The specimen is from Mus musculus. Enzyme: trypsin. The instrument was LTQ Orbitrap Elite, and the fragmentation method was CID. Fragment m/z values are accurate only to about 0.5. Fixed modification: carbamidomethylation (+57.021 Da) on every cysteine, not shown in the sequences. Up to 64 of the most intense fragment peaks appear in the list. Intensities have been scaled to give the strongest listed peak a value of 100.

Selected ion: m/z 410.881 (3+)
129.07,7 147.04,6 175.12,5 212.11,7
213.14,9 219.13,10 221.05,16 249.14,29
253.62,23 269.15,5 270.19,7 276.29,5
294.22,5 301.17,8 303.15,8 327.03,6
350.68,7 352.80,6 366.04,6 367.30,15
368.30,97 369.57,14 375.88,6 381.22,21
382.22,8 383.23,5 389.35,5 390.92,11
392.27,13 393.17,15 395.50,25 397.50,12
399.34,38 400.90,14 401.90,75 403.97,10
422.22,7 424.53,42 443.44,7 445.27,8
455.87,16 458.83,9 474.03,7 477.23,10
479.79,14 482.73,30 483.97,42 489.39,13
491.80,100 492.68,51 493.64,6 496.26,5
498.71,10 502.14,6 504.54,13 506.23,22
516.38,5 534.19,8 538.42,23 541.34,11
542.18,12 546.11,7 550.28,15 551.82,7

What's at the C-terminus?
K (lysine).

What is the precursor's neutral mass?
1229.621 Da, calculated as (m/z − 1.00728) × 3.

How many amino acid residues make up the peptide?
Length: 10 residues.

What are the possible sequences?
1) [-17.0265]-QHPSTFQFKK 0.95

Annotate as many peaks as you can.
147.04,y1
221.05,a2
249.14,b2
422.22,y3
443.44,y7²⁺
491.80,y8²⁺
534.19,b5
550.28,y4